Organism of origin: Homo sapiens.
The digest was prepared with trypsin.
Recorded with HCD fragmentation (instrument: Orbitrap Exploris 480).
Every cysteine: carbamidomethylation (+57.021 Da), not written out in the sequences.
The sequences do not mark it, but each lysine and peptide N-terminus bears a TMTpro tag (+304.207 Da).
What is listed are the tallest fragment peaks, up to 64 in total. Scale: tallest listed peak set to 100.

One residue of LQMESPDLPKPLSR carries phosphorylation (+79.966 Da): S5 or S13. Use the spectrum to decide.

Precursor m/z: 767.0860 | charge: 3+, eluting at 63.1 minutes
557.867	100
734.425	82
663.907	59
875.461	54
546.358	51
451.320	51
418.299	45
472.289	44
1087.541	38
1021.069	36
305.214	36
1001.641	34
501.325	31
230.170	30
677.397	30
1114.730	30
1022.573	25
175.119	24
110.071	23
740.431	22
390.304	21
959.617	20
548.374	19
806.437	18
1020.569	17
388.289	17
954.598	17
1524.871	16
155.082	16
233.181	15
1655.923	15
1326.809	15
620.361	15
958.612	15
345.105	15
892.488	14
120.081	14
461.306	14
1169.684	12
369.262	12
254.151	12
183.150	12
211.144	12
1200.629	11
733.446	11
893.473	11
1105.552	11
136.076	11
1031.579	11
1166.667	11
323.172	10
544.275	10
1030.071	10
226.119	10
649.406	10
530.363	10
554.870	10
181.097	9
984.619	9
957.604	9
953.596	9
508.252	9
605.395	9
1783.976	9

The ions y4+ at 472.289, y7++ at 557.867 and y9++ at 663.907 fit S5 and not S13. It is on S5, making the peptide LQMES[Phospho]PDLPKPLSR.

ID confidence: 99%
Matched peaks:
* 175.119 = y1+
* 183.150 = int LP-CO
* 211.144 = int LP
* 305.214 = intact tag
* 390.304 = a1+
* 418.299 = b1+
* 472.289 = y4+
* 501.325 = y6++
* 530.363 = int PK
* 546.358 = b2+
* 557.867 = y7++
* 649.406 = a3+
* 663.907 = y9++
* 677.397 = b3+
* 734.425 = parent-H3PO4+++
* 806.437 = b4+
* 875.461 = b5-H3PO4+
* 892.488 = y13-H3PO4++
* 984.619 = y6-NH3+
* 1001.641 = y6+
* 1087.541 = b7-H3PO4+
* 1114.730 = y7+
* 1200.629 = b8-H3PO4+
* 1326.809 = y9+
* 1524.871 = y11-H3PO4+
* 1655.923 = y12-H3PO4+
* 1783.976 = y13-H3PO4+